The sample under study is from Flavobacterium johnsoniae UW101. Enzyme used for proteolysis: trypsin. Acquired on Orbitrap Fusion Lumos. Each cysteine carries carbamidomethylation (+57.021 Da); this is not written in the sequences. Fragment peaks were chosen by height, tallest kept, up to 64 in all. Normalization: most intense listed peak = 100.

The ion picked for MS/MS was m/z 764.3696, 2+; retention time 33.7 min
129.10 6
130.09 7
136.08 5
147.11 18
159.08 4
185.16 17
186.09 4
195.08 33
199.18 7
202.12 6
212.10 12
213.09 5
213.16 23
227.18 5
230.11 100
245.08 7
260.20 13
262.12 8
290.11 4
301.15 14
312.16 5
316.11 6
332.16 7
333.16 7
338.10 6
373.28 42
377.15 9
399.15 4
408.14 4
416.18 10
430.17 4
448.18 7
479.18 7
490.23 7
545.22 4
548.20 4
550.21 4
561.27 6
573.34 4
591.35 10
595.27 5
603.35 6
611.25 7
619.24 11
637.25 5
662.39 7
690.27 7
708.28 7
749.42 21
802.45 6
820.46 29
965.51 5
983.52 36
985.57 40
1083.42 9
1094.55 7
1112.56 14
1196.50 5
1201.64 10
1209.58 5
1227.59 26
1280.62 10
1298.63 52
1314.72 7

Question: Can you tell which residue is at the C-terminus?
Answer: Lysine [K].

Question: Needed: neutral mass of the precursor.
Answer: 1526.725 Da, the result of (m/z minus 1.00728) times 2.

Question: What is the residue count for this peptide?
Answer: Residues: 13.

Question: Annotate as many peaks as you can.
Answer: 147.11 y1, 260.20 y2, 373.28 y3, 591.35 y4, 662.39 y5, 749.42 y6, 820.46 y7, 983.52 y8, 1112.56 y9, 1227.59 y10, 1298.63 y11, 230.11 b2, 301.15 b3, 416.18 b4, 545.22 b5, 708.28 b6, 129.10 y1-H2O, 130.09 y1-NH3, 573.34 y4-H2O, 802.45 y7-H2O, 965.51 y8-H2O, 1094.55 y9-H2O, 1209.58 y10-H2O, 1280.62 y11-H2O, 212.10 b2-H2O, 213.09 b2-NH3, 399.15 b4-NH3, 690.27 b6-H2O, 202.12 a2, 159.08 internal AS, 199.18 internal LL-CO, 227.18 internal LL, 245.08 internal DE, 262.12 internal AW[Dioxidation]-CO, 290.11 internal AW[Dioxidation], 316.11 internal ADE, 332.16 internal W[Dioxidation]L, 377.15 internal SAW[Dioxidation], 408.14 internal DEY, 448.18 internal ASAW[Dioxidation], 479.18 internal ADEY, 490.23 internal SAW[Dioxidation]L, 136.08 Imm-Y

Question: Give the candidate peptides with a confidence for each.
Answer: TQADEYASAW[Dioxidation]LLK
Reliability: 0.90

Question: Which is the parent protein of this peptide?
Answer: Uncharacterized protein (Fjoh_0601, A5FMD1), residues 861 to 873.

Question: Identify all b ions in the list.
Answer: b2, b3, b4, b5 and b6.

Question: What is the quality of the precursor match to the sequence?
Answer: Theory gives m/z 764.3699; the error is then -0.4 ppm.

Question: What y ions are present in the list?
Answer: y1, y2, y3, y4, y5, y6, y7, y8, y9, y10 and y11.